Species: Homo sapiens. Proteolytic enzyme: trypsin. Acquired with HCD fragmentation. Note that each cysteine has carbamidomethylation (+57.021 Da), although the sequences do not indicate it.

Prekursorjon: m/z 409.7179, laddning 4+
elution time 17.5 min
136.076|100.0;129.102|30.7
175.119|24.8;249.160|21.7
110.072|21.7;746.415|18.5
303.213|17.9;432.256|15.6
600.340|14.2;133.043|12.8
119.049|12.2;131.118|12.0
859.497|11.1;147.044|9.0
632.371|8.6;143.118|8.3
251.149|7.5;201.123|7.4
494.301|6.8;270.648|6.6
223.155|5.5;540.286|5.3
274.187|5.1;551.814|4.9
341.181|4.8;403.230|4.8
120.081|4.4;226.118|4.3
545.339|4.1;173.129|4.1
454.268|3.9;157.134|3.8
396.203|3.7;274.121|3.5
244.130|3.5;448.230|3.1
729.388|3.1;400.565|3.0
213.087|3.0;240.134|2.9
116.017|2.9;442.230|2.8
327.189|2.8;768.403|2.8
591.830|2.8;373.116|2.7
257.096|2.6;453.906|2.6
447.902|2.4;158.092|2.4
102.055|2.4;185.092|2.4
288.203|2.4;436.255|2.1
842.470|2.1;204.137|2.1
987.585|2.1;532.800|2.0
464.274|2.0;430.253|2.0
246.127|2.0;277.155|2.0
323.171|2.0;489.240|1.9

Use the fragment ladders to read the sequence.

The neutral mass calculated from the precursor m/z 409.7179 and charge 4+ is 1634.842 Da.

y-ion ladder, read starting at the C-terminus, from H2O plus a proton (19.018):
y1 175.119: +156.101 = R
y2 303.213: +128.094 = K
y3 432.256: +129.043 = E
y4 545.339: +113.083 = L/I
y5 632.371: +87.032 = S
y6 746.415: +114.044 = N
y7 859.497: +113.082 = L/I
y8 987.585: +128.088 = K
Last y -> MH+ (whole peptide): 648.26 = an unread stretch

These singly charged ions give only part of the sequence: [gap 648.26]KLNSLEKR. Any L could be I.

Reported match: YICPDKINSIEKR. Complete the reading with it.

YIC(cam)PD accounts for the 648.26 gap (calc. 648.258).
Whole peptide: calculated 1634.845 Da, measured 1634.842.

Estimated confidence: firm
Identified fragments: 175.12: y1; 303.21: y2; 432.26: y3; 545.34: y4; 632.37: y5; 746.42: y6; 859.50: y7; 430.25: y7^2+; 987.59: y8; 494.30: y8^2+; 551.81: y9^2+; 600.34: y10^2+; 400.57: y10^3+; 453.91: y11^3+; 277.16: b2; 158.09: y1-17; 729.39: y6-17; 842.47: y7-17; 591.83: y10-17^2+; 249.16: a2; 173.13: int SI-28; 185.09: int PD-28; 201.12: int SI; 213.09: int PD; 244.13: int DK; 246.13: int IC-28; 274.12: int IC; 341.18: int PDK; 373.12: int CPD; 454.27: int PDKI; 102.06: immonium E; 133.04: immonium C(cam); 136.08: immonium Y